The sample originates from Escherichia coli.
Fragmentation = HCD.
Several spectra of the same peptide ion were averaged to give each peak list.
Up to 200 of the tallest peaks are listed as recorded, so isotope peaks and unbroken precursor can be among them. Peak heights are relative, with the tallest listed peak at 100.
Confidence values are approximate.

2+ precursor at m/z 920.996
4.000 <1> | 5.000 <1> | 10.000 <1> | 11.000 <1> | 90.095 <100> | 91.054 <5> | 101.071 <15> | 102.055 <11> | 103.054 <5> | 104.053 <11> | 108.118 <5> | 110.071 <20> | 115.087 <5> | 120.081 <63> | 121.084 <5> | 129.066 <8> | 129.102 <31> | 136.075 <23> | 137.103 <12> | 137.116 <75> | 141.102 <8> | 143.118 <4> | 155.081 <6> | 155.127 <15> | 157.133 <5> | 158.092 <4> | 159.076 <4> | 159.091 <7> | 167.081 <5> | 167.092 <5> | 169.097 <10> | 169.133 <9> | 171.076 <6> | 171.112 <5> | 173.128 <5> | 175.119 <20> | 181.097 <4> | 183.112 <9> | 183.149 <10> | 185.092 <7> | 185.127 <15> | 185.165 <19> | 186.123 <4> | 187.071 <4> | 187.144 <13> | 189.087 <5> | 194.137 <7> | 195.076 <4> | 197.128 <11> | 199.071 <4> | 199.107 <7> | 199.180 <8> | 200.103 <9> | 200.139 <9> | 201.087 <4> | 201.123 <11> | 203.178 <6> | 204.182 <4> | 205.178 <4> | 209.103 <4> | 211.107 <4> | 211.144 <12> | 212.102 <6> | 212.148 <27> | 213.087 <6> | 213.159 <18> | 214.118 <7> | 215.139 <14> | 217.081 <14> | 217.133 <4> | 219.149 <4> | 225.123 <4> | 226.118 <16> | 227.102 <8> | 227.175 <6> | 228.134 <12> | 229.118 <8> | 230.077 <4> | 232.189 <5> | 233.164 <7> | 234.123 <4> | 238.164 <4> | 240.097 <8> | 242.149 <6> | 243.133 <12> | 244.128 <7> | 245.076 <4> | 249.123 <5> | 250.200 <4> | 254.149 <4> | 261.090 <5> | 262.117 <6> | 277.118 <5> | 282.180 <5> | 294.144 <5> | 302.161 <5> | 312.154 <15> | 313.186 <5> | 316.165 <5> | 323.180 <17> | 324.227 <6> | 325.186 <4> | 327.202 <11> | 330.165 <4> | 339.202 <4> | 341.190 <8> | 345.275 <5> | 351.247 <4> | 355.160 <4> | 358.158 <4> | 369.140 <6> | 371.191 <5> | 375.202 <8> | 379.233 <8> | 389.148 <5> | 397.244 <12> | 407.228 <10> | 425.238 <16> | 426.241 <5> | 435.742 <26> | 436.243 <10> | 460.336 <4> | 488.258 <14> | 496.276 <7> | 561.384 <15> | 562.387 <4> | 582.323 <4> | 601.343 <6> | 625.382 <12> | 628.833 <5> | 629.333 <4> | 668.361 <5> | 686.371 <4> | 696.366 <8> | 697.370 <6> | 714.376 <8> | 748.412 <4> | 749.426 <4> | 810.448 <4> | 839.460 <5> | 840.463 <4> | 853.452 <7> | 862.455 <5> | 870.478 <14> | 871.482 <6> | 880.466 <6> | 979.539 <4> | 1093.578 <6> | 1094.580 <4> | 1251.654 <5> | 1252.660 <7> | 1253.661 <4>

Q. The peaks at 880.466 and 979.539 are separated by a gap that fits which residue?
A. The distance between the peaks is 99.073, which fits the residue mass of valine (V), 99.068.

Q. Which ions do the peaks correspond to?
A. 101.071 (immonium Q), 102.055 (immonium E), 104.053 (immonium M), 120.081 (immonium F), 121.084 (immonium F 13C), 137.116 (y1-H2O), 155.127 (y1), 194.137 (y2-H2O), 212.148 (y2), 232.189 (b2-H2O), 250.200 (b2), 323.180 (y3-H2O), 341.190 (y3), 345.275 (b3-H2O), 488.258 (y4), 601.343 (y5), 668.361 (b11-H2O^2), 748.412 (y6), 749.426 (b6), 862.455 (y7), 880.466 (b7), 979.539 (b8), 1093.578 (b9), 1094.580 (b9 13C)

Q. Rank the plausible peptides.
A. K(+8)LLEQEMVNFLFEGK(+8)
ID confidence: almost certain

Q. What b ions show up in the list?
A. b2, b6, b7, b8 and b9.

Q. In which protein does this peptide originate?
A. Probable Fe(2+)-trafficking protein (yggX, P0A8P3), residues 64 to 78.